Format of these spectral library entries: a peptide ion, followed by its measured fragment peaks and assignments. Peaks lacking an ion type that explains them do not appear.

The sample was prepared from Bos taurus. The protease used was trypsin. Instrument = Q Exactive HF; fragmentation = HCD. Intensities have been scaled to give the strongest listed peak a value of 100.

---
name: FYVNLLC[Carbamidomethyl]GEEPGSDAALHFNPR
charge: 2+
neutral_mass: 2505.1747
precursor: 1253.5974
data:
  120.081: 3  # imm. F
  136.076: 4  # imm. Y
  175.119: 6  # y(1)
  200.139: 4  # internal NL-CO
  214.118: 8  # internal VN
  228.135: 8  # internal NL
  255.145: 2  # y(2)-NH3
  272.172: 18  # y(2)
  274.123: 2  # internal LC[Carbamidomethyl]
  283.144: 20  # a(2)
  311.139: 26  # b(2)
  327.202: 9  # internal VNL
  341.218: 7  # internal NLL
  347.101: 3  # internal C[Carbamidomethyl]GE
  369.187: 2  # y(3)-NH3
  377.182: 7  # internal YVN
  386.214: 14  # y(3)
  410.206: 10  # b(3)
  440.288: 2  # internal VNLL
  476.143: 5  # internal C[Carbamidomethyl]GEE
  490.264: 6  # internal YVNL
  496.256: 2  # a(4)
  507.219: 2  # b(4)-NH3
  524.248: 13  # b(4)
  533.282: 19  # y(4)
  609.338: 10  # a(5)
  620.307: 7  # b(5)-NH3
  637.332: 20  # b(5)
  641.317: 4  # y(12)²⁺
  670.340: 29  # y(5)
  722.427: 3  # a(6)
  733.391: 5  # b(6)-NH3
  750.416: 7  # b(6)
  783.425: 12  # y(6)
  854.466: 6  # y(7)
  878.888: 3  # y(16)²⁺
  893.424: 3  # b(7)-NH3
  910.444: 3  # b(7)
  925.498: 27  # y(8)
  935.421: 3  # y(17)²⁺
  991.967: 2  # y(18)²⁺
  1040.522: 6  # y(9)
  1048.996: 4  # y(19)²⁺
  1049.491: 5  # y(19)²⁺ isotope
  1096.499: 3  # b(9)
  1098.536: 3  # y(20)²⁺
  1127.555: 4  # y(10)
  1184.583: 7  # y(11)
  1225.559: 5  # b(10)
  1245.087: 5  # prec-NH3²⁺
  1263.617: 2  # y(12)-H2O
  1264.616: 5  # y(12)-NH3
  1281.630: 100  # y(12)
  1392.662: 6  # y(13)-H2O
  1410.674: 25  # y(13)
  1522.706: 2  # y(14)-NH3
  1539.719: 9  # y(14)
  1579.727: 3  # y(15)-NH3
  1596.738: 40  # y(15)
  1738.769: 4  # y(16)-H2O
  1739.745: 7  # y(16)-NH3
  1756.777: 51  # y(16)
  1852.816: 2  # y(17)-NH3
  1869.850: 24  # y(17)
  1973.904: 2  # b(18)
  1982.924: 4  # y(18)
How sure: 0.99